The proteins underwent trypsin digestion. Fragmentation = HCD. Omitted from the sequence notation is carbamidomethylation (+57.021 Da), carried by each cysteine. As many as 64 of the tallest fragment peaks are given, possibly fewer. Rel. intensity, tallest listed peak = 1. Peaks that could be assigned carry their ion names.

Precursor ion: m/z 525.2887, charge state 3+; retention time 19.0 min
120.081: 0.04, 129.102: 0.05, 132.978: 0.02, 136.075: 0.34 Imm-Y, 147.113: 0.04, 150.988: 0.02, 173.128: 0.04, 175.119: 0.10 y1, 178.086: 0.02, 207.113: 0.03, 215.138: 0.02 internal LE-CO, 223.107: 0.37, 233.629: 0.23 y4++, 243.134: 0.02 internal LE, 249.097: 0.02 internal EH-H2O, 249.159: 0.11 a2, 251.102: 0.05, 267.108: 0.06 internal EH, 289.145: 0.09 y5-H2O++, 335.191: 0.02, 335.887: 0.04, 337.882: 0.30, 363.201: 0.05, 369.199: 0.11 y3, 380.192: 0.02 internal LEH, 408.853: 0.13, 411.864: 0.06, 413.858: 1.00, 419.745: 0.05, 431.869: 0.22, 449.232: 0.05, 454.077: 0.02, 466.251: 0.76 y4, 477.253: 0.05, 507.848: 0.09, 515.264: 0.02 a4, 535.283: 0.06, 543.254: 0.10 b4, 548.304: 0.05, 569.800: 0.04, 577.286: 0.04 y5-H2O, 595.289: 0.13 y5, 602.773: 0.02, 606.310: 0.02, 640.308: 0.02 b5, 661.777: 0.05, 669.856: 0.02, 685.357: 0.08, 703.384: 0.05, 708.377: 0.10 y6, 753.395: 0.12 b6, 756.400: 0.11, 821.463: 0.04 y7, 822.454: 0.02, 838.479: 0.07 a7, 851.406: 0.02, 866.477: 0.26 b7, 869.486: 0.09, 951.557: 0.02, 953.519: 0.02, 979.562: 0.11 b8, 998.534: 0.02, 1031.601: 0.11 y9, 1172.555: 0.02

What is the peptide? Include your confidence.
YLEHPLLLEPGHR, probability 99%

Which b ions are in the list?
b4, b5, b6, b7 and b8.